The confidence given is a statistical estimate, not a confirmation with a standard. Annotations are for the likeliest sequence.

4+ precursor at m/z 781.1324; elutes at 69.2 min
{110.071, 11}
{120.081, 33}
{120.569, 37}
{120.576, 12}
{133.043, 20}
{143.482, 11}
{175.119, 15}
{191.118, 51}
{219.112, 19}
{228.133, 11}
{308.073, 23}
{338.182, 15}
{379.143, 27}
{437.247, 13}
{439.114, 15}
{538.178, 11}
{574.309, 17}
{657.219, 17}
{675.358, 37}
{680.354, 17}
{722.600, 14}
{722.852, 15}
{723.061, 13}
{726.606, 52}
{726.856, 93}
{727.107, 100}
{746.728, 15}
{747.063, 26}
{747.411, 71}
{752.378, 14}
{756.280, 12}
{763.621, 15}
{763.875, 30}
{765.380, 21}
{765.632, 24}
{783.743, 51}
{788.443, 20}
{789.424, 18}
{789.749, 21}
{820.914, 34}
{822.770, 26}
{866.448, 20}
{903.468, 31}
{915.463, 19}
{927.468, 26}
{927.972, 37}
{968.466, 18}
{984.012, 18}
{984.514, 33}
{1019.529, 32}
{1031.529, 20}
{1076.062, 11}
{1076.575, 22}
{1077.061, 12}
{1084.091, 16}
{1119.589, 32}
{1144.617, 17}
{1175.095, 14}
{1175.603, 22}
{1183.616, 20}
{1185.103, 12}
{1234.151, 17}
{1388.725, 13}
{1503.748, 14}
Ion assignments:
175.119  y1 +R
338.182  y2 +Y
437.247  y3 +V
574.309  y4 +H
675.358  y5 +T
788.443  y6 +I
903.468  y7 +D
1031.529  y8 +Q
1144.617  y9 +L
1388.725  y11 +LM
1503.748  y12 +D
752.378  y12^2
820.914  y13^2 +H
927.468  y15^2 +NV
984.012  y16^2 +I
1019.529  y17^2 +A
1076.062  y18^2 +L
1119.589  y19^2 +S
746.728  y19^3
1183.616  y20^2 +Q
968.466  y24^3
726.606  y24^4
219.112  b2 +AF
379.143  b3 +C(+57.02)
657.219  b5 +MM(+15.99)
756.280  b6 +V
1175.095  y20-NH3^2
191.118  a2
228.133  int VQ
439.114  int C(+57.02)MM(+15.99)
538.178  int C(+57.02)MM(+15.99)V
110.071  Imm-H
120.081  Imm-F
133.043  Imm-C(cam)
726.856  y24^4 M+1
727.107  y24^4 M+2
747.063  y19^3 M+1
927.972  y15^2 M+1
984.514  y16^2 M+1
1175.603  y20-NH3^2 M+1
Assignment: AFC(+57.02)MM(+15.99)VQSLAINVHDLMLQDITHVYR
Match confidence: 60%
Other possibilities: AFC(+57.02)M(+15.99)MVQSLAINVHDLMLQDITHVYR (40%)
Protein: Condensin complex subunit 1 (dpy-28, Q9U2M1); Protein's organism: Caenorhabditis elegans; Observed mass: 3120.500 Da

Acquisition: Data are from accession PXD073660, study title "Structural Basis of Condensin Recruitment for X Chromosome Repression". The sample derives from Caenorhabditis elegans. The proteins were cleaved with trypsin. MS used: Orbitrap Ascend.